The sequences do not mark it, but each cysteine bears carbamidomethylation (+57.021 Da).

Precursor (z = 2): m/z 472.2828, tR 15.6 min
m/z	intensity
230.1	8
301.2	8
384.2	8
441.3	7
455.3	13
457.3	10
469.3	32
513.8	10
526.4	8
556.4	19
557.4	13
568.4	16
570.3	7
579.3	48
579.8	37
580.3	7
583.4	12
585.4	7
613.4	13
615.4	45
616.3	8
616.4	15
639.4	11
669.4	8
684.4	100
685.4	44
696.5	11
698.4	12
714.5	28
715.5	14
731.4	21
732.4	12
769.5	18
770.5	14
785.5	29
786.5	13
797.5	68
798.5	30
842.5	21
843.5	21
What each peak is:
| m/z | ion |
|---|---|
| 615.4 | y6 |
| 714.5 | y7 |
| 785.5 | y8 |
| 842.5 | y9 |
| 230.1 | b3 |
| 457.3 | b5 |
| 556.4 | b6 |
| 613.4 | b7 |
| 684.4 | b8 |
| 797.5 | b9 |
| 696.5 | y7-H2O |
| 301.2 | a4 |
| 585.4 | a7 |
| 769.5 | a9 |
| 616.3 | y6 M+1 |
| 685.4 | b8 M+1 |
| 715.5 | y7 M+1 |
| 786.5 | y8 M+1 |
| 798.5 | b9 M+1 |
Shortlist: {"TGAVKVGAIQ": "confident"}
Molecular formula: C41H74N12O13
Calculated mass: 942.5498 Da
Matched intensity: 60%
From protein: Endoplasmic reticulum resident protein 29 (ERP29, P30040)
Location: 133-142
Taxon: Homo sapiens

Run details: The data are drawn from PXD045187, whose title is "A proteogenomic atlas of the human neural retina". Organism(s): Homo sapiens. Sample details: material: neural retina; clinical group: healthy (no visual impairment). The protease here was chymotrypsin. Data acquired on timsTOF Pro 2. The fragment scans are low resolution (about ±0.5 m/z).